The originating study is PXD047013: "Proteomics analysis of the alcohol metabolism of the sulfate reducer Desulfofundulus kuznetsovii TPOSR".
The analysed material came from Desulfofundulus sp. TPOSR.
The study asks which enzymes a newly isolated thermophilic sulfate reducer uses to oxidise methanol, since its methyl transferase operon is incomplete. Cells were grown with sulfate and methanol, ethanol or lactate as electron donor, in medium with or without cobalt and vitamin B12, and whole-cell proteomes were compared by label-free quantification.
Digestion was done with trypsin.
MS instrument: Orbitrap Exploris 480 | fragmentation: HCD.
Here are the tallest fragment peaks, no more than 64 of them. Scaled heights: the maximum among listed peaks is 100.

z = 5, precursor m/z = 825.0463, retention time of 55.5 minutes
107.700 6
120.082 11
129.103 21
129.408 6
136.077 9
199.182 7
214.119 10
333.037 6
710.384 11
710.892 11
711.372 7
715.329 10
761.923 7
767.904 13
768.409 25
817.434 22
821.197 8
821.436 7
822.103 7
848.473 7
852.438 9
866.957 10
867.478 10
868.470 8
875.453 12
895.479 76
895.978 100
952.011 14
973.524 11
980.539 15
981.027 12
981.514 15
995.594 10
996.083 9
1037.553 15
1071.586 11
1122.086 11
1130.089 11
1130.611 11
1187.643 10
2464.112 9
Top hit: VNGESLDPVALVEKLNALGGANGIGVVDMVENRLVGMKSR
Conf.: highly likely, 90%
Chemical formula: C176H302N52O57S2; Calculated mass: 4120.1773 Da; Error: +4.3 ppm; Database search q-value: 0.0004; Order not shown by the fragments: V1-N2, G3-D7, P8-L18, G19-A21, M29-R40
Annotation:
| m/z | ion |
|---|---|
| 895.978 | y16++ 13C |
| 895.479 | y16++ |
| 817.434 | y14++ |
| 980.539 | y18++ |
| 1037.553 | y19++ |
| 952.011 | y17++ |
| 767.904 | y13++ |
| 710.892 | y12++ 13C |
| 710.384 | y12++ |
| 1130.089 | y22++ |
| 715.329 | b7+ |
| 214.119 | b2+ |
| 866.957 | y15++ |
| 821.436 | parent-H2O^5 |